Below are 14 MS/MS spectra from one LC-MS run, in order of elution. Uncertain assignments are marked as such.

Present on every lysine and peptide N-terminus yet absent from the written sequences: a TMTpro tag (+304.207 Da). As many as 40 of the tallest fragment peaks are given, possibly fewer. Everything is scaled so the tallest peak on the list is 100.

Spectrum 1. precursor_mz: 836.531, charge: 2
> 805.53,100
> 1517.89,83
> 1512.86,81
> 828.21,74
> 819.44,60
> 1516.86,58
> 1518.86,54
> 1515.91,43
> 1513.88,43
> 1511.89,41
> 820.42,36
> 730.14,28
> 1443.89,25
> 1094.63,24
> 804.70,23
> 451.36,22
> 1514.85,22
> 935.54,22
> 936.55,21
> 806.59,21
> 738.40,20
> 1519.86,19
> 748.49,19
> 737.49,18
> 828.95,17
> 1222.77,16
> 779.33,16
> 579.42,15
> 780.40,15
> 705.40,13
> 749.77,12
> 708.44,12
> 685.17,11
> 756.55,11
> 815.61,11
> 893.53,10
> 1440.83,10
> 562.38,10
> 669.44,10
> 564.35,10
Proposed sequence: KGVAEQK (high)
Chemical formula: C56[13C]21H133N13[15N]6O20
Protein match: DNA-dependent protein kinase catalytic subunit (PRKDC, P78527)
Stretches of unproven order: G2-V3
Fragment annotation:
451.36,y1 +K
579.42,y2 +Q
708.44,y3 +E
779.33,y4 +A
935.54,y6 +GV
737.49,b1 +K
893.53,b3 +GV
562.38,y2-NH3

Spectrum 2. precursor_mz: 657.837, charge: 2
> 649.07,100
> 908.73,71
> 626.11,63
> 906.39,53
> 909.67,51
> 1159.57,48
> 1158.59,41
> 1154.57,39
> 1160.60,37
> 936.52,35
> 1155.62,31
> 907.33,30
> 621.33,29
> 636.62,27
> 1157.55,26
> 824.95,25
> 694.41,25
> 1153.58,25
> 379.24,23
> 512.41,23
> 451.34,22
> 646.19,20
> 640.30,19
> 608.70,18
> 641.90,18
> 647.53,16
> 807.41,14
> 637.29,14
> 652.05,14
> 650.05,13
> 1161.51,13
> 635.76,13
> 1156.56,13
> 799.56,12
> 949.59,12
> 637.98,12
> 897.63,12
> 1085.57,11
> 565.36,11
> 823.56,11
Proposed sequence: MEEIEGFR (high)
Chemical formula: C51[13C]7H92N12[15N]2O18S
Protein match: Probable ATP-dependent RNA helicase DDX56 (DDX56, Q9NY93)
Stretches of unproven order: M1-E2, G6-R8
Fragment annotation:
379.24,y3 +GFR
621.33,y5 +IE
565.36,b2 +ME
694.41,b3 +E
807.41,b4 +I
936.52,b5 +E
649.07,parent-H2O^2+

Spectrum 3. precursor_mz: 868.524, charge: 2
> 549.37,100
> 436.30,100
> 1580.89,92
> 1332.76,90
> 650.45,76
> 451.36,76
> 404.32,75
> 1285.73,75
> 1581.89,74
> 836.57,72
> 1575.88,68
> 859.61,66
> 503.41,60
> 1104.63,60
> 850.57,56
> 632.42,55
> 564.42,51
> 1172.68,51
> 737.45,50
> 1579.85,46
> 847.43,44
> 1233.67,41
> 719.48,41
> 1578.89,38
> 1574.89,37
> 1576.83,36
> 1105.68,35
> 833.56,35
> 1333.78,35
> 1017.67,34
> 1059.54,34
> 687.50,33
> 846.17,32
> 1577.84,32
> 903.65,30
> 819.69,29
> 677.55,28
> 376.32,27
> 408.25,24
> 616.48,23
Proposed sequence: VVESGGPEILK (very high)
Chemical formula: C66[13C]14H136N14[15N]4O23
Protein match: HEAT repeat-containing protein 1 (HEATR1, Q9H583)
Stretches of unproven order: P7-E8
Fragment annotation:
451.36,y1 +K
564.42,y2 +L
677.55,y3 +I
903.65,y5 +PE
1017.67,y7 +GG
1104.63,y8 +S
1233.67,y9 +E
1332.76,y10 +V
404.32,b1 +V
503.41,b2 +V
632.42,b3 +E
719.48,b4 +S
833.56,b6 +GG
1059.54,b8 +PE
1172.68,b9 +I
1285.73,b10 +L
376.32,a1
859.61,parent-H2O^2+
1105.68,y8 isotope
1333.78,y10 isotope

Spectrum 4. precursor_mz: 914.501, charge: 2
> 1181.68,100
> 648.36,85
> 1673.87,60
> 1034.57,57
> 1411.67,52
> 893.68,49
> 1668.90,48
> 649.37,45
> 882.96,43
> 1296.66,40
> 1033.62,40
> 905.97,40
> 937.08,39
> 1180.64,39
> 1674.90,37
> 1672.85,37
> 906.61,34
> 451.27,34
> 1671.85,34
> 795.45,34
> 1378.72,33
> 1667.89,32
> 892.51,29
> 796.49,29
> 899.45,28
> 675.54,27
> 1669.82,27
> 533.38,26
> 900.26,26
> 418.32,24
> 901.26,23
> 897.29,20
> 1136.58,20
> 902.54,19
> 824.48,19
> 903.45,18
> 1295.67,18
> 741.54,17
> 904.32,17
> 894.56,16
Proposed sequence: IDDFPNELEK (very high)
Chemical formula: C70[13C]14H132N14[15N]4O26
Protein match: Lymphoid-specific helicase (HELLS, Q9NRZ9)
Stretches of unproven order: N6-E9
Fragment annotation:
451.27,y1 +K
1033.62,y6
1180.64,y7 +F
1295.67,y8 +D
418.32,b1 +I
533.38,b2 +D
648.36,b3 +D
795.45,b4 +F
892.51,b5 +P
675.54,y3-H2O
905.97,parent-H2O^2+
649.37,b3 isotope

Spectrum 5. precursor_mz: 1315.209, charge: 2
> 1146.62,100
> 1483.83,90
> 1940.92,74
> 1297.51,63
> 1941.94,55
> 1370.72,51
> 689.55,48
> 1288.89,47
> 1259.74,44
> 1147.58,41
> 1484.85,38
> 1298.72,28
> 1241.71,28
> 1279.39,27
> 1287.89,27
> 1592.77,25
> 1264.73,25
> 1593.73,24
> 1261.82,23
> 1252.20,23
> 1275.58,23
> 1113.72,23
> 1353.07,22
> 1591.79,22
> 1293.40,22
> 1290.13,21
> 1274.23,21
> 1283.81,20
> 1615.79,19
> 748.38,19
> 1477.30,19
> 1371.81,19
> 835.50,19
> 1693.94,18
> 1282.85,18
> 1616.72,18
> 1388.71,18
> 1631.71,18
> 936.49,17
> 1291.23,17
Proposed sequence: STPVPEVVQELPLTSPVDDFR (high)
Chemical formula: C112[13C]7H190N26[15N]2O38
Protein match: Occludin (OCLN, Q16625)
Stretches of unproven order: S1-V4, P5-V7, P12-L13, P16-R21
Fragment annotation:
748.38,y6
835.50,y7 +S
936.49,y8 +T
1146.62,y10 +PL
1259.74,y11 +L
1388.71,y12 +E
1615.79,y14 +VQ
1940.92,y17 +PEV
689.55,b4
1113.72,b8
1241.71,b9 +Q
1370.72,b10 +E
1483.83,b11 +L
1693.94,b13 +PL
1147.58,y10 isotope
1371.81,b10 isotope
1484.85,b11 isotope
1616.72,y14 isotope
1941.94,y17 isotope

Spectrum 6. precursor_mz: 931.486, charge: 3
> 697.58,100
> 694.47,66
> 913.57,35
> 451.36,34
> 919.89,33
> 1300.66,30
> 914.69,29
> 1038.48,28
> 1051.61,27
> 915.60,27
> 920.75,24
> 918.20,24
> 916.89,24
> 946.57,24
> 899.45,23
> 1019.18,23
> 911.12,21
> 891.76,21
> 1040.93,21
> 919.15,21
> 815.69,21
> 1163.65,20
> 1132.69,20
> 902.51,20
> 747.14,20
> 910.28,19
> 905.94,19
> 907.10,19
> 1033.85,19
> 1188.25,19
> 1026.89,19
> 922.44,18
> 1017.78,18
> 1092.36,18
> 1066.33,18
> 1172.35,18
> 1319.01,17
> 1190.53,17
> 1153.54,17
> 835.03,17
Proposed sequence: LALNVMADNFVFDGSSLPADVHR (high)
Chemical formula: C118[13C]7H195N31[15N]2O37S
Protein match: Lipid scramblase CLPTM1L (CLPTM1L, Q96KA5)
Stretches of unproven order: A2-V5, N9-F10, G14-L17, P18-R23
Fragment annotation:
694.47,y6
1038.48,y10
1153.54,y11 +D
1300.66,y12 +F
1188.25,y22^2+
815.69,b5
946.57,b6 +M
1017.78,b7 +A
1132.69,b8 +D
697.58,b10^2+ +NF
747.14,b11^2+ +V

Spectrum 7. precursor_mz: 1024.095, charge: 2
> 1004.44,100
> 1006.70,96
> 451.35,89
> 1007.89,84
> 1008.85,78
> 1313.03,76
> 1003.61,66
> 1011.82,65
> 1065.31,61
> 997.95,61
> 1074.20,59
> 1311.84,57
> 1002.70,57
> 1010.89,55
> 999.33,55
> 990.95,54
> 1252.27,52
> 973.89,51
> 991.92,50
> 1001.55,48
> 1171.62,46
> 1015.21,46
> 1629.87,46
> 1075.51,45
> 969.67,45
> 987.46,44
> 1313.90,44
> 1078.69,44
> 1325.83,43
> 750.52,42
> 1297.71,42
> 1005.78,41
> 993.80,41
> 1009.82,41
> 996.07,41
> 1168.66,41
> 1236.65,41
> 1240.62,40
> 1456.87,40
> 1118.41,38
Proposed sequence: LYLFQAQEWLK (very high)
Chemical formula: C87[13C]14H153N17[15N]4O23
Protein match: Integral membrane protein GPR180 (GPR180, Q86V85)
Stretches of unproven order: Y2-Q5, A6-Q7, W9-L10
Fragment annotation:
451.35,y1 +K
750.52,y3 +WL
1078.69,y6 +AQE
1629.87,y10
969.67,b5
1168.66,b7 +AQ
1297.71,b8 +E
1015.21,parent-H2O^2+

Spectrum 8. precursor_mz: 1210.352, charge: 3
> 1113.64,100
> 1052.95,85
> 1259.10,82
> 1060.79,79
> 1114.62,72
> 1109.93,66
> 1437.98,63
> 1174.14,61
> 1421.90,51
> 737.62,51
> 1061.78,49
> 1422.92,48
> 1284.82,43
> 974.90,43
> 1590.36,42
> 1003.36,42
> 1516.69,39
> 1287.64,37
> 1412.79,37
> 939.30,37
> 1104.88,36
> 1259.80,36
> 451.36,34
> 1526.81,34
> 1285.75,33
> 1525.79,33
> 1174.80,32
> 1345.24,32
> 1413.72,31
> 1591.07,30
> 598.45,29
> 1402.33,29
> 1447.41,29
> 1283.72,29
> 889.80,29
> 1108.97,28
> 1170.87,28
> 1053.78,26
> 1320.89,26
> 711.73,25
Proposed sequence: KPLLPYTPGSDVAGVIEAVGDNASAFK (very high)
Chemical formula: C147[13C]21H269N33[15N]6O48
Protein match: Quinone oxidoreductase (CRYZ, Q08257)
Stretches of unproven order: P2-L4, P5-Y6, P8-D11, A18-V19, N22-A25
Fragment annotation:
451.36,y1 +K
598.45,y2 +F
1113.64,y8
1283.72,y10 +AV
1412.79,y11 +E
1525.79,y12 +I
1104.88,y20^2+
737.62,b1 +K
1060.79,b4 +PLL
1320.89,b6 +PY
1421.90,b7 +T
711.73,b7^2+
889.80,b11^2+
939.30,b12^2+ +V
974.90,b13^2+ +A
1003.36,b14^2+ +G
1052.95,b15^2+ +V
1108.97,b16^2+ +I
1174.14,b17^2+ +E
1259.10,b19^2+ +AV
1287.64,b20^2+ +G
1345.24,b21^2+ +D
1516.69,b25^2+
1590.36,b26^2+ +F
1061.78,b4 isotope
1114.62,y8 isotope
1413.72,y11 isotope
1422.92,b7 isotope
1526.81,y12 isotope

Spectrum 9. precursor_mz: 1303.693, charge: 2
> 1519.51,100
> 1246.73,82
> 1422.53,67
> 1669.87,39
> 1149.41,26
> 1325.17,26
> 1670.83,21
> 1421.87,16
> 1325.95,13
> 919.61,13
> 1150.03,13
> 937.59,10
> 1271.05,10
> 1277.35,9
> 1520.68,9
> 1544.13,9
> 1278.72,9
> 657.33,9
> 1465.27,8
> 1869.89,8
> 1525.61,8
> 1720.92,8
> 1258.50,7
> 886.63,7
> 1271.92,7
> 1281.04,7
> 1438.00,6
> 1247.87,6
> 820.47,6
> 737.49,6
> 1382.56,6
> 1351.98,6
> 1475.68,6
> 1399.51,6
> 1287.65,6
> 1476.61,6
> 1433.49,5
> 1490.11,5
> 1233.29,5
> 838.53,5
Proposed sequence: EGFVTVPNVTWADIGALEDIR (high)
Chemical formula: C112[13C]7H185N27[15N]2O36
Protein match: Nuclear valosin-containing protein-like (NVL, O15381)
Stretches of unproven order: E1-V4, P7-T10, W11-D13, I14-R21
Fragment annotation:
886.63,y8
1258.50,y11 +WAD
1669.87,y15
1869.89,y17 +TV
737.49,b4
838.53,b5 +T
937.59,b6 +V
1720.92,b13
820.47,b5-H2O
919.61,b6-H2O
1670.83,y15 isotope

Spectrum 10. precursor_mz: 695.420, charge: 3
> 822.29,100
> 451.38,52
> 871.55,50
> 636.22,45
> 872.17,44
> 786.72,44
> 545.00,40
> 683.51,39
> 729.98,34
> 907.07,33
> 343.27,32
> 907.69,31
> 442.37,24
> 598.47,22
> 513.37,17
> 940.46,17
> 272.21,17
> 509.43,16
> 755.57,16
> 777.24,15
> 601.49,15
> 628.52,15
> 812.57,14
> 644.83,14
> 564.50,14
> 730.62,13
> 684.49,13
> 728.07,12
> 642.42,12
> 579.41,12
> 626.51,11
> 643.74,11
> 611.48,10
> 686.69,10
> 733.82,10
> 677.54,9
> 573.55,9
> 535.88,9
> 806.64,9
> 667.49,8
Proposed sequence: LPIPEYALSLGLAVAPR (high)
Chemical formula: C92[13C]7H163N21[15N]2O25
Protein match: Probable ATP-dependent RNA helicase DDX10 (DDX10, Q13206)
Stretches of unproven order: L1-I3, P4-A7, P16-R17
Fragment annotation:
272.21,y2 +PR
343.27,y3 +A
442.37,y4 +V
513.37,y5 +A
626.51,y6 +L
683.51,y7 +G
628.52,b3 +LPI
545.00,b7^2+
601.49,b8^2+ +L
644.83,b9^2+ +S
729.98,b11^2+ +LG
786.72,b12^2+ +L
822.29,b13^2+ +A
871.55,b14^2+ +V
907.07,b15^2+ +A
636.22,b9-H2O^2+
684.49,y7 isotope

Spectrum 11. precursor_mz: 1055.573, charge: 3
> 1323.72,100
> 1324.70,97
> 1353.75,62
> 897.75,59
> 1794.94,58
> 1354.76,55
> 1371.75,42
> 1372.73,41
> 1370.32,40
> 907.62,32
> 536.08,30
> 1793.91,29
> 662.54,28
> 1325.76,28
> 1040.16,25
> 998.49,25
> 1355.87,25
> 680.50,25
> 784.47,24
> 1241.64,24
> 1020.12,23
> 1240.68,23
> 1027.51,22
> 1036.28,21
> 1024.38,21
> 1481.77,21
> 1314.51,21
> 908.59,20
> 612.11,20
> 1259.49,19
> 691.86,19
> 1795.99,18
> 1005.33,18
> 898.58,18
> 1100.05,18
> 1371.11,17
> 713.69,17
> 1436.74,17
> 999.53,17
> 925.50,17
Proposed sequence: FEVLNYTSIPIFLPEVTIGAHQTDR (high)
Chemical formula: C140[13C]7H227N33[15N]2O42
Protein match: NADH dehydrogenase [ubiquinone] 1 alpha subcomplex subunit 10, mitochondrial (NDUFA10, O95299)
Stretches of unproven order: F1-V3, L4-N5, T7-I9, P10-F12, P14-V16, T17-I18, G19-R25
Fragment annotation:
784.47,y7
998.49,y9 +TI
1323.72,y12 +PEV
1436.74,y13 +L
1793.91,y16 +PIF
897.75,y16^2+
680.50,b3 +FEV
907.62,b5 +LN
536.08,b6^2+ +Y
1371.75,b9 +TSI
1240.68,b8-H2O
1241.64,b8-NH3
1353.75,b9-H2O
662.54,y12^2+ or b3-H2O
908.59,b5 isotope
999.53,y9 isotope
1324.70,y12 isotope
1354.76,b9-H2O isotope
1372.73,b9 isotope

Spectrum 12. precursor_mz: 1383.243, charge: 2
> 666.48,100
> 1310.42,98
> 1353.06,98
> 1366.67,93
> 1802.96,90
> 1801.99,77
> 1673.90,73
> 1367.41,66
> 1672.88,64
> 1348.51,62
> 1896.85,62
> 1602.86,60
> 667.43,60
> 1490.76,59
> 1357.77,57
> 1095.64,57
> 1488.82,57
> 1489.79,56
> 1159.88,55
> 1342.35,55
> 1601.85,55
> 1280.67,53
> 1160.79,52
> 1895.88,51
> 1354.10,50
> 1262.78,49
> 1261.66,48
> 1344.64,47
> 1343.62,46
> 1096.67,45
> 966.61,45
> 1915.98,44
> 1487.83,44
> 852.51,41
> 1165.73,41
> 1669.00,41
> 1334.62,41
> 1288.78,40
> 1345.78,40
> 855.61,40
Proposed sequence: VFDWIEANLSEQQIVSNTLVR (low)
Fragment annotation:
666.48,b3 +VFD
852.51,b4 +W
1165.73,b7 +IEA
1261.66,b8-H2O

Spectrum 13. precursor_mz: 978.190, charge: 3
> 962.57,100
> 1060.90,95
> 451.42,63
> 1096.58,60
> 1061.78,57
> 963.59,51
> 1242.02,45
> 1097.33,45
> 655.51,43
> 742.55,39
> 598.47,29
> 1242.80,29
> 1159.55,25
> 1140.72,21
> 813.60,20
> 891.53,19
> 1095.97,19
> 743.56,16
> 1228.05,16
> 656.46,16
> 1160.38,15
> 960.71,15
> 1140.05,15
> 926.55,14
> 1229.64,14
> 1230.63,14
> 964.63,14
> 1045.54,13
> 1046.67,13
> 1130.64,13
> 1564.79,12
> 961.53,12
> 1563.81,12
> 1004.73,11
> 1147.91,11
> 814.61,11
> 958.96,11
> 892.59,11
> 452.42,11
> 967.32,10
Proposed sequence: LMDQVAPPMYIWEQLASGFK (high)
Chemical formula: C124[13C]14H212N26[15N]4O35S2
Protein match: Isoform 3 of CLIP-associating protein 2 (CLASP2, O75122-3)
Stretches of unproven order: L1-V5, P7-I11, W12-Q14
Fragment annotation:
451.42,y1 +K
598.47,y2 +F
655.51,y3 +G
742.55,y4 +S
813.60,y5 +A
926.55,y6 +L
891.53,b5
962.57,b6 +A
1563.81,b11
1060.90,b15^2+
1095.97,b16^2+ +A
1140.05,b17^2+ +S
1242.02,b19^2+ +GF
1130.64,b17-H2O^2+
452.42,y1 isotope
656.46,y3 isotope
743.56,y4 isotope
814.61,y5 isotope
892.59,b5 isotope
963.59,b6 isotope
1564.79,b11 isotope

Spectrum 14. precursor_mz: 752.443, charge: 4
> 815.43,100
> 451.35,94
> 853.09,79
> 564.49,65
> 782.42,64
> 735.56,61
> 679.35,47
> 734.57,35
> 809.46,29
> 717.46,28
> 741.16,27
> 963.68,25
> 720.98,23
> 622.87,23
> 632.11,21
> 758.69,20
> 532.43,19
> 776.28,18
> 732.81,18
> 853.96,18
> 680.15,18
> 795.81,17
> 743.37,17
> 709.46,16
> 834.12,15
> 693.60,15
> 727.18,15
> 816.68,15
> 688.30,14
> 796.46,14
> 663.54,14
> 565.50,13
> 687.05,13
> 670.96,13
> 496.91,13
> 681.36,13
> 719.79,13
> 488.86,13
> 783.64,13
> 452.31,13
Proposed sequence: IQYPGIAQSIQSDVQNLLAVLK (high)
Chemical formula: C124[13C]14H230N30[15N]4O39
Protein match: Atypical kinase COQ8B, mitochondrial (COQ8B, Q96D53)
Stretches of unproven order: I1-Y3, P4-I10, Q11-L18
Fragment annotation:
451.35,y1 +K
564.49,y2 +L
663.54,y3 +V
734.57,y4 +A
816.68,y12^2+
709.46,b3 +IQY
452.31,y1 isotope
565.50,y2 isotope

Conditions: Species sampled: Homo sapiens. Trypsin digestion with RapiGest, TMTpro 16plex labelling, C18 SPE, Accucore150 column 180 min gradient, Orbitrap Fusion Lumos, MS3 TMT with real-time search. Conditions of this sample: strain: HEK293T; material: cultured cells; extract: AHA-labelled newly synthesized proteins, streptavidin enrichment. Proteolytic enzyme: trypsin. MS2 spectra: CID, acquired on Orbitrap Fusion Lumos. Fragments were measured at unit resolution, so match them within 0.5 m/z.